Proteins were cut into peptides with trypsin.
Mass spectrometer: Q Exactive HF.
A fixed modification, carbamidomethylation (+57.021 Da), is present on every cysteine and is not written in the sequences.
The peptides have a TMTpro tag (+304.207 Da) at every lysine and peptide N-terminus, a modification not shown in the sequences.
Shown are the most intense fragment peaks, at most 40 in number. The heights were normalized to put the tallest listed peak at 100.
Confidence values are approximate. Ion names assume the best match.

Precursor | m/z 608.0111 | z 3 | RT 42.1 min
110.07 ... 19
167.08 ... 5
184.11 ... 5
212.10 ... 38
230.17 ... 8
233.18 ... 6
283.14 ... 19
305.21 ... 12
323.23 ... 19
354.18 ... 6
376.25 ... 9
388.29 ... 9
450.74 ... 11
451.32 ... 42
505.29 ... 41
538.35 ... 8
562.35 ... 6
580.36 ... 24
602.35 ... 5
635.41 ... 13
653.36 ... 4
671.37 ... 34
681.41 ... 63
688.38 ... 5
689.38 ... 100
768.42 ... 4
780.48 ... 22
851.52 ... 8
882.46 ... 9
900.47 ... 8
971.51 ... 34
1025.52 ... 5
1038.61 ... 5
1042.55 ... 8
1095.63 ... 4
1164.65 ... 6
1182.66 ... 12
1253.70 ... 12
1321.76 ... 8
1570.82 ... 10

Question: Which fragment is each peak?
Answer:
451.32  y1
580.36  y2
681.41  y3
780.48  y4
851.52  y5
376.25  b1
505.29  b2
602.35  b3
689.38  b4
900.47  b6
971.51  b7
1042.55  b8
562.35  y2-H2O
671.37  b4-H2O
768.42  b5-H2O
882.46  b6-H2O
1025.52  b8-NH3
184.11  internal PN-CO
212.10  internal PN
283.14  internal PNA
354.18  internal PNAA
305.21  whole tag

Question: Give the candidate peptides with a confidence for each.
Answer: AEPSPNAAVTEK, very strong

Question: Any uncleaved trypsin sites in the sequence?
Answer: Missed cleavages: none.

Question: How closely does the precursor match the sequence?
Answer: Expected m/z 608.0116; deviation -0.8 ppm.

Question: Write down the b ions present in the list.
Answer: b1, b2, b3, b4, b6, b7 and b8.

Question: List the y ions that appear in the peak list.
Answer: y1, y2, y3, y4 and y5.